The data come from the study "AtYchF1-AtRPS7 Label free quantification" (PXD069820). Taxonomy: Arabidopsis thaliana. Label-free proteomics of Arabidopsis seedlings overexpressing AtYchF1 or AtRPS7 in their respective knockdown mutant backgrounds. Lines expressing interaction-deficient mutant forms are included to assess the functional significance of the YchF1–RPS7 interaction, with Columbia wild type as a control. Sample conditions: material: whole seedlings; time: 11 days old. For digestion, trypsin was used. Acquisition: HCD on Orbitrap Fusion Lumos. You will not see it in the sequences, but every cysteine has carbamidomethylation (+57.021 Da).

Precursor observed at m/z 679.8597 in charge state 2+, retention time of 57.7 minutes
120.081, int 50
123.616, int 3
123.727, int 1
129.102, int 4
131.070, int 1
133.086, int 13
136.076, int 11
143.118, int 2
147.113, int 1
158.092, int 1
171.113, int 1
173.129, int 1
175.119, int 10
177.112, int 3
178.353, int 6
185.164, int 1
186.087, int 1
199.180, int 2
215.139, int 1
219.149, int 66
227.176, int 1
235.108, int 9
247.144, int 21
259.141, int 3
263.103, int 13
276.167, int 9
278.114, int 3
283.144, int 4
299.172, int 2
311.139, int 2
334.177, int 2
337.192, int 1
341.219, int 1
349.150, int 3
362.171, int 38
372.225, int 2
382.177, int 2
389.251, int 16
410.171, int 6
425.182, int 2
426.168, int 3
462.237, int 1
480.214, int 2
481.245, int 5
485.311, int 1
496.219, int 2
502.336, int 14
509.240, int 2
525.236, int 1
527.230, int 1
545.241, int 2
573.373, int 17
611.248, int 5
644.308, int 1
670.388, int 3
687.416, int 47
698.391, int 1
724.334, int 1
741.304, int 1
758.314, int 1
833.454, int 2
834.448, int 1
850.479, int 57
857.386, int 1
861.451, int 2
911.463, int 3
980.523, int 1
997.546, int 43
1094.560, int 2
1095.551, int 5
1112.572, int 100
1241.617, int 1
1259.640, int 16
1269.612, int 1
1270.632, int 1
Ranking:
#1 VFDFYNAILTR (confidence 0.99)
Modifications: none | Elemental formula: C65H95N15O17 | Calculated mass: 1357.7030 Da | Precursor mass error: +1.3 ppm | Backbone bonds with an ion: 10 of 10 | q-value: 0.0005 | Precursor neutral mass: 1357.705 Da | Peptide ends: one end was not made by the enzyme
Peak identities:
  175.119 y1 +R
  276.167 y2 +T
  389.251 y3 +L
  502.336 y4 +I
  573.373 y5 +A
  687.416 y6 +N
  850.479 y7 +Y
  997.546 y8 +F
  1112.572 y9 +D
  1259.640 y10 +F
  247.144 b2 +VF
  362.171 b3 +D
  509.240 b4 +F
  857.386 b7 +YNA
  158.092 y1-NH3
  259.141 y2-NH3
  372.225 y3-NH3
  485.311 y4-NH3
  670.388 y6-NH3
  833.454 y7-NH3
  980.523 y8-NH3
  1094.560 y9-H2O
  1095.551 y9-NH3
  219.149 a2
  334.177 a3
  481.245 a4
  186.087 internal-NA
  199.180 internal-IL-CO
  215.139 internal-LT
  227.176 internal-IL
  235.108 internal-FD-CO
  263.103 internal-FD
  278.114 internal-YN
  283.144 internal-FY-CO
  299.172 internal-NAI
  311.139 internal-FY
  349.150 internal-YNA
  410.171 internal-FDF
  425.182 internal-FYN
  426.168 internal-DFY
  462.237 internal-YNAI
  496.219 internal-FYNA
  120.081 immonium F
  136.076 immonium Y